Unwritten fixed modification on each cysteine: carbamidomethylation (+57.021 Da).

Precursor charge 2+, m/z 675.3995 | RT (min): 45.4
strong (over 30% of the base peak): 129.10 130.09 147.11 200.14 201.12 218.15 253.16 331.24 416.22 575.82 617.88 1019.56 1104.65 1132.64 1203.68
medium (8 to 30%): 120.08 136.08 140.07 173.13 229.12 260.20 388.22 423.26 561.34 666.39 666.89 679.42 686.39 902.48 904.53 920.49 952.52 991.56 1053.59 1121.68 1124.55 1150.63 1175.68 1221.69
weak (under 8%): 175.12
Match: DLSTLRFSVLAK (confidence 99%)
Modifications: none
Calculated mass: 1348.7715 Da
Matched intensity: 76%
Cleavages seen: 7 of 11
Specificity: one end was not made by the enzyme
Order taken from the database: S3-R6, F7-S8
Labelled peaks:
- 147.11: y1 +K
- 218.15: y2 +A
- 331.24: y3 +L
- 1121.68: y10
- 561.34: y10^2
- 617.88: y11^2 +L
- 229.12: b2 +DL
- 686.39: b6
- 920.49: b8 +FS
- 1019.56: b9 +V
- 1132.64: b10 +L
- 1203.68: b11 +A
- 129.10: y1-H2O
- 130.09: y1-NH3
- 200.14: y2-H2O
- 1104.65: y10-NH3
- 902.48: b8-H2O
- 201.12: a2
- 991.56: a9
- 1175.68: a11
- 666.39: parent-H2O^2
- 666.89: parent-NH3^2
- 120.08: imm F

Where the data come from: Sample details: run type: standard; material: synthetic tryptic peptide pool. Data were collected with HCD fragmentation on Orbitrap Fusion ETD. The peptides are synthetic standards.